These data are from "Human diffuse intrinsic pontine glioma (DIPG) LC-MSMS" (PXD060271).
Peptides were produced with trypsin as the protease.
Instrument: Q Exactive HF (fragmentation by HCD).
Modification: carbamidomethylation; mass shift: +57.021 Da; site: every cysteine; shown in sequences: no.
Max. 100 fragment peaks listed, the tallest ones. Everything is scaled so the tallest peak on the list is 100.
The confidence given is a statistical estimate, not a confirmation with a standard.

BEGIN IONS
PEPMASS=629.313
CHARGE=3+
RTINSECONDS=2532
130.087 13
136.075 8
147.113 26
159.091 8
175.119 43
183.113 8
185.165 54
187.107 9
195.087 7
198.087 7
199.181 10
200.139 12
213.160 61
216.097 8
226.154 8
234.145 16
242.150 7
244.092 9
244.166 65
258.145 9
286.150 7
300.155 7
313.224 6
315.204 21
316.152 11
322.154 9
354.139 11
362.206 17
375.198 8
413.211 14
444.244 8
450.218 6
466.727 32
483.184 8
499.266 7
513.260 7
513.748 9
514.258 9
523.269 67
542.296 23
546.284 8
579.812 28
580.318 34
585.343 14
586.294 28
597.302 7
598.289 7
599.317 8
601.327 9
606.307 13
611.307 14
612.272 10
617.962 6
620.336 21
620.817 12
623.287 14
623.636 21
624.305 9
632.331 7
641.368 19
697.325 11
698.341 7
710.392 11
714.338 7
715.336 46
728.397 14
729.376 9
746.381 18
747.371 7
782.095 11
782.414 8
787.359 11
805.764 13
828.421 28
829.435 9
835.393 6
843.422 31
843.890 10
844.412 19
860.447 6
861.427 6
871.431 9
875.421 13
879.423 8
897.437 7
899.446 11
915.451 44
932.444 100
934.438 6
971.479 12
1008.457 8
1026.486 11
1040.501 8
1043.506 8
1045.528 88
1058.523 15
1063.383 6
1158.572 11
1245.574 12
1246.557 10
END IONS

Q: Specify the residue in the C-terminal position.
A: The residue is lysine (K).

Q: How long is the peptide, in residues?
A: A total of 18 residues.

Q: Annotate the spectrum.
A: y1+ 147.113, y3+ 362.206, y4+ 499.266, y5+ 586.294, y6+ 715.336, y7+ 828.421, y8+ 915.451, y9+ 1043.506, y11+ 1245.574, y11++ 623.287, y15++ 787.359, y16++ 843.890, y17++ 879.423, b2+ 200.139, b3+ 313.224, b6+ 542.296, b7+ 641.368, b8+ 728.397, b9+ 843.422, b10+ 971.479, b11+ 1058.523, y1-NH3+ 130.087, y2-NH3+ 258.145, y6-H2O+ 697.325, y8-H2O+ 897.437, y9-NH3+ 1026.486, y9-H2O++ 513.260, y9-NH3++ 513.748, y16-NH3++ 835.393, b2-NH3+ 183.113, b8-H2O+ 710.392, b9-H2O++ 413.211, b11-H2O+ 1040.501, precursor-NH3+++ 623.636, internal-ALG 242.150, internal-ESH 354.139

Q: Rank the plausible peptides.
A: KALGGDVSDQSLESHSQK
Est. probability: 0.99

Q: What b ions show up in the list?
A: b2, b3, b6, b7, b8, b9, b10 and b11.

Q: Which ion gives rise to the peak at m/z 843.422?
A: m/z 843.422 = b9+; the first 9 residues (KALGGDVSD), charge 1+.

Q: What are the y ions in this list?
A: y1, y3, y4, y5, y6, y7, y8, y9, y11, y15, y16 and y17.

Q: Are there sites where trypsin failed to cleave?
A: The count is 1, after K1.